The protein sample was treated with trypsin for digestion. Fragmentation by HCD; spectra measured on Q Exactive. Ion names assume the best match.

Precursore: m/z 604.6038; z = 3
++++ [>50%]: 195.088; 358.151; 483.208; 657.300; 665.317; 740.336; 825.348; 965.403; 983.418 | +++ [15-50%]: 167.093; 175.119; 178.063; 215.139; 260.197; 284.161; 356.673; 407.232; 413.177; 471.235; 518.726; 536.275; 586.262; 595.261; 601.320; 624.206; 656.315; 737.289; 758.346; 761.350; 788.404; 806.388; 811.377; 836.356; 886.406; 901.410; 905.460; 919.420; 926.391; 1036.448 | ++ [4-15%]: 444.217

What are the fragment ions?
y2 (260.20), y3 (407.23), y4 (536.28), y5 (665.32), y6 (825.35), y6++ (413.18), y7 (926.39), y8 (983.42), b2 (195.09), b3 (358.15), b4 (471.24), b5 (586.26), b6 (657.30), b7 (758.35), b9 (886.41), y5-CH4SO (601.32), y6-CH4SO (761.35), y8-CH4SO (919.42), y8-H2O (965.40), y8-H2O++ (483.21), y9-H2O (1036.45), y9-H2O++ (518.73), b7-H2O (740.34), b8-H2O (811.38), a2 (167.09)

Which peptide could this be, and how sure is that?
GHYLN[Deamidated]ATAGTC[Carbamidomethyl]EEM[Oxidation]IK
Confidence: 99%

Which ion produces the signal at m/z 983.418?
m/z: 983.418 | Ion: y8 | Description: the last 8 residues (GTCEEMIK), charge 1+

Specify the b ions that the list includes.
b2, b3, b4, b5, b6, b7 and b9.